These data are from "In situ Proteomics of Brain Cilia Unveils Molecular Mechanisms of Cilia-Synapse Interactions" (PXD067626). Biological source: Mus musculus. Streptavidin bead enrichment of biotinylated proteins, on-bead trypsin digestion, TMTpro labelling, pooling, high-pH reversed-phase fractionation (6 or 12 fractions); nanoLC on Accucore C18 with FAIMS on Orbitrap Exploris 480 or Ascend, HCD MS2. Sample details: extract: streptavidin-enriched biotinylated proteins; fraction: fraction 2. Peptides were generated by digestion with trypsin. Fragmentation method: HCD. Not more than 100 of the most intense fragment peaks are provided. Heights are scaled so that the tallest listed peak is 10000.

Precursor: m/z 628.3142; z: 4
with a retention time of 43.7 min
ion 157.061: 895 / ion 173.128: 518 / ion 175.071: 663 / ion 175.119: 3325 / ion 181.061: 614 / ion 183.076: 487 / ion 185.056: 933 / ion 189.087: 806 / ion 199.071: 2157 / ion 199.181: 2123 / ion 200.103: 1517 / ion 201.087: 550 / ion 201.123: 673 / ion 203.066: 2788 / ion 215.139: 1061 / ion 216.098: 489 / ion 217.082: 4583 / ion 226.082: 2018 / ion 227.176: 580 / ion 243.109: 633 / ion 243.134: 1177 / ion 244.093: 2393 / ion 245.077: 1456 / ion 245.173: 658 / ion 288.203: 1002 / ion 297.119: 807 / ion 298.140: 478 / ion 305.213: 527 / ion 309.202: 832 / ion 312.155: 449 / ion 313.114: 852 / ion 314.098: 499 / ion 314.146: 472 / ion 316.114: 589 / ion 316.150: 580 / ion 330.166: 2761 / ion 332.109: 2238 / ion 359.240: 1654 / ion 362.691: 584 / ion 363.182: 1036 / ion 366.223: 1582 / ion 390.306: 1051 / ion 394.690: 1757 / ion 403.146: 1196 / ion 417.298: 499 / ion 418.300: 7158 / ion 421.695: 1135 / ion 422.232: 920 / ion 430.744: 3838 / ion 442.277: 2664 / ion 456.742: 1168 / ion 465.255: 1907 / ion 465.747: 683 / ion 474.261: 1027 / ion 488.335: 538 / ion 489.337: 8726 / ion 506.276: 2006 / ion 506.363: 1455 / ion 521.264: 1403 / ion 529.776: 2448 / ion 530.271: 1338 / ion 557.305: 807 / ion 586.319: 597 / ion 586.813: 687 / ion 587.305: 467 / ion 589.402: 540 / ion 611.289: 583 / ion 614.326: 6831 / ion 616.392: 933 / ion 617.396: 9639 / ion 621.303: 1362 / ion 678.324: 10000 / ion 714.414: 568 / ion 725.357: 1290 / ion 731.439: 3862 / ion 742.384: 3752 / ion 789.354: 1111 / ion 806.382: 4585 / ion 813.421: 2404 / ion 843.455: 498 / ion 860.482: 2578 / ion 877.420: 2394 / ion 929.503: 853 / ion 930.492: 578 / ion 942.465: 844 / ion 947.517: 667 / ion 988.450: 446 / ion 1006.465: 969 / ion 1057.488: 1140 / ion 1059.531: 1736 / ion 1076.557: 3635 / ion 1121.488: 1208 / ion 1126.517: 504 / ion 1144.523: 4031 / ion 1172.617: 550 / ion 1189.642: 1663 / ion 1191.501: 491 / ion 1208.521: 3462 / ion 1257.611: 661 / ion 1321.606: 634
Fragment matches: {"y6": 678.324, "b3": 617.396, "b2": 489.337, "b1": 418.300, "y6-CH4SO": 614.326, "y7": 806.382, "int(ES)": 217.082, "y11-CH4SO": 1144.523, "b4": 731.439, "y7-CH4SO": 742.384, "b7": 1076.557, "y11": 1208.521, "y1": 175.119, "int(SD)": 203.066, "int(SEL)": 330.166, "y4-CH4SO": 442.277, "b5": 860.482, "y8-CH4SO": 813.421, "y8": 877.420, "int(NE)": 244.093, "int(SDE)": 332.109, "int(ES-H2O)": 199.071, "int(LI-CO)": 199.181, "int(NE-H2O)": 226.082, "y4": 506.276, "y7-H2O++": 394.690, "b7-NH3": 1059.531, "b8": 1189.642, "y3": 359.240, "int(AQ)": 200.103, "int(DE)": 245.077, "y5": 621.303, "y10": 1121.488, "int(SDEA)": 403.146, "int(EL)": 243.134, "y10-CH4SO": 1057.488, "y7-NH3": 789.354, "int(EL-CO)": 215.139, "a1": 390.306, "y2": 288.203, "y9": 1006.465, "int(SD-H2O)": 185.056, "b6-H2O": 929.503, "y9-CH4SO": 942.465, "y5-CH4SO": 557.305, "int(ES-CO)": 189.087, "int(IS)": 201.123, "b6": 947.517, "int(SD-CO)": 175.071, "y12-CH4SO": 1257.611, "y12": 1321.606, "int(QN)": 243.109, "int(DEA)": 316.114, "int(LI)": 227.176, "int(ISD)": 316.150, "b6-NH3": 930.492, "b4-NH3": 714.414, "int(EA)": 201.087, "b8-NH3": 1172.617, "a3": 589.402, "cleaved tag": 305.213, "int(IS-CO)": 173.128, "int(SDE-H2O)": 314.098, "b5-NH3": 843.455, "y11-NH3": 1191.501, "int(NE-CO)": 216.098, "int(EA-H2O)": 183.076, "int(ISD-H2O)": 298.140, "int(AQN)": 314.146, "int(SEL-H2O)": 312.155, "y9-H2O": 988.450}
Best hit: (tmtpro)-IAQNESELISDEAQGDM(ox)ALR [99%]
PTMs: a TMTpro tag on the N-terminus and oxidation on M17
Monoisotopic mass: 2509.2291 Da
Error: -0.6 ppm
Explained intensity: 82%
Bond coverage: 19 of 19
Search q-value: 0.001
From protein: Unconventional myosin-VI (Myo6, Q64331)
Measured neutral mass: 2509.228 Da